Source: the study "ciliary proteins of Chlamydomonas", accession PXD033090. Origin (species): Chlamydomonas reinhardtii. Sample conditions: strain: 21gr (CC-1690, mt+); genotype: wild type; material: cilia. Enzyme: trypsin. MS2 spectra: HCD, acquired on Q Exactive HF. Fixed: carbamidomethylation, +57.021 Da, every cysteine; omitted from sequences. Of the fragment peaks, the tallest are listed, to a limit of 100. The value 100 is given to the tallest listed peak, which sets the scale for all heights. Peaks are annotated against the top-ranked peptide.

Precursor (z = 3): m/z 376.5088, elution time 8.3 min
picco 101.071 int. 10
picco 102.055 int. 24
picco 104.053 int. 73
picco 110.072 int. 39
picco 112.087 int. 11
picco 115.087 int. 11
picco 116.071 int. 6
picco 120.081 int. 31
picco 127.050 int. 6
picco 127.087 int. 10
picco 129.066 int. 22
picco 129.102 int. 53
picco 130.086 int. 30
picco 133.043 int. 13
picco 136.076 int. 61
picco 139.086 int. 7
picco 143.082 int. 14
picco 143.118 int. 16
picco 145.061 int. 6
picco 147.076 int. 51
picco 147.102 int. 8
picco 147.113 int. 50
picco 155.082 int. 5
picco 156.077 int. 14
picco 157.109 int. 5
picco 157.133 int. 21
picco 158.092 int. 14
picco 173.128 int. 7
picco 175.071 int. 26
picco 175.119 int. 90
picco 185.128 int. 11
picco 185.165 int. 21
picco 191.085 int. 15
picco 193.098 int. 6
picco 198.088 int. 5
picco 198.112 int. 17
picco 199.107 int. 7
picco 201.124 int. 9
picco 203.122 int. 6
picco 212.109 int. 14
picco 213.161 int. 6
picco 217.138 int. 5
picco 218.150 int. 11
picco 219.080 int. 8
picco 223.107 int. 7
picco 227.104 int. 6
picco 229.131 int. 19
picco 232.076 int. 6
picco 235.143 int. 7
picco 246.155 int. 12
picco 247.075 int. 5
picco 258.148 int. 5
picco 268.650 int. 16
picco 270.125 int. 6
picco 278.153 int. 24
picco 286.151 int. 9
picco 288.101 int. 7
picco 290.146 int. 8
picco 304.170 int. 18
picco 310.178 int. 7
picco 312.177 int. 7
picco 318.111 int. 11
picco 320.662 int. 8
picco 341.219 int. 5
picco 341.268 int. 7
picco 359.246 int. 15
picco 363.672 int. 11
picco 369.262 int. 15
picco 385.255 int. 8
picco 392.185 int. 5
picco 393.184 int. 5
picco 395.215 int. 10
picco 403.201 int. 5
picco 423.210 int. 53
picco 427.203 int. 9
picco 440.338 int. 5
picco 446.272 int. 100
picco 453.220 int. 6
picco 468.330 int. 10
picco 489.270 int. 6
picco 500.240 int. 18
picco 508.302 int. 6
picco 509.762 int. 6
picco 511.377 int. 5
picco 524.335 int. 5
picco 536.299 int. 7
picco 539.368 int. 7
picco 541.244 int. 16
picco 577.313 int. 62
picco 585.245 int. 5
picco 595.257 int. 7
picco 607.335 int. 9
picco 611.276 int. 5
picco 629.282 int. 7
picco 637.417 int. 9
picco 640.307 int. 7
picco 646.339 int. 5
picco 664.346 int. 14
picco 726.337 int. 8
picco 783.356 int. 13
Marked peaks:
175.12 → y1
104.05 → Imm-M
110.07 → Imm-H
102.06 → Imm-E
157.13 → a2
500.24 → y4
158.09 → y1-NH3
133.04 → Imm-C(cam)
783.36 → y7
112.09 → Imm-R-NH3
363.67 → y6^2+
318.11 → int(EGM)
185.13 → b2
726.34 → y6
629.28 → y5
312.18 → y2
611.28 → y5-H2O
392.19 → y7^2+
157.11 → y1-H2O
Possible sequences: {"LACGPEGMHR": "99%"}
Modifications: only the fixed ones
Monoisotopic mass: 1126.5012 Da
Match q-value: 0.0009
Protein match: Leucine--tRNA ligase (CHLRE_06g293582v5, A0A2K3DQF5)
Species: Chlamydomonas reinhardtii
Measured neutral mass: 1126.505 Da
Residues the ladder does not order: L1-A2, G7-M8